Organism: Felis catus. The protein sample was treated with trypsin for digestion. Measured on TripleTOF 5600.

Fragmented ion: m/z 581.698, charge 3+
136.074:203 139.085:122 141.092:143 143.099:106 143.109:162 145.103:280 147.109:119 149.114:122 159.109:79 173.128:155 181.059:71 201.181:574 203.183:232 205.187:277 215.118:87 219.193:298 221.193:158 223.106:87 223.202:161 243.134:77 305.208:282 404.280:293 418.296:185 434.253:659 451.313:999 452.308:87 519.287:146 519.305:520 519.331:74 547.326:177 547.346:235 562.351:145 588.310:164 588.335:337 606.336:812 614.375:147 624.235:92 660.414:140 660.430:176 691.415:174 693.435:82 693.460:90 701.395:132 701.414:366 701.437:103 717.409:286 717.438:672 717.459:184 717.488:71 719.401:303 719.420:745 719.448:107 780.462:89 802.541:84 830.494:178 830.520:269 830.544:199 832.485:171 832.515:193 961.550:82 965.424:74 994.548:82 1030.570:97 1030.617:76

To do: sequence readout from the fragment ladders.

Precursor m/z = 581.698, charge = 3+, neutral mass = 1742.072 Da.

From the C-terminus, the y series, with water plus one proton (19.018) as its origin:
y1 451.313: +432.295 = K(+304.21)
y2 614.375: +163.062 = Y
y3 701.414: +87.039 = S
What remains between the final y ion and the whole peptide (MH+)? 1041.67 = an open gap

b ions: N-terminus first, starting mass one proton (1.007):
b1 434.253: +433.246 = E with the terminal +304.21
b2 547.346: +113.093 = L/I
b3 660.430: +113.084 = L/I
b4 717.438: +57.008 = G
b5 830.520: +113.082 = L/I

The complement of y 701.414 lies 212.15 from b 830.520: perhaps L/I + V (order unknown)

Combined: (+304.21)-ELLGL(212.15 Da)SYK(+304.21). These steps give only the mass of each gap. Leu and Ile weigh the same, so both are written L.

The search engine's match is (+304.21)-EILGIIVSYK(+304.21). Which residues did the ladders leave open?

IV weighs 212.152, for the gap of 212.15.
Its calculated mass is 1742.080 Da, and the precursor gives 1742.072.

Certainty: 85%
Other contenders: (+304.21)-ELLGILVSYK(+304.21) 10%
Peak annotations, taking the likeliest candidate:
mz,ion
451.313,y1
717.438,b4
434.253,b1
701.414,y3
305.208,tag ion
830.520,b5
547.346,b2
136.074,Y immonium
660.430,b3
614.375,y2
519.331,a2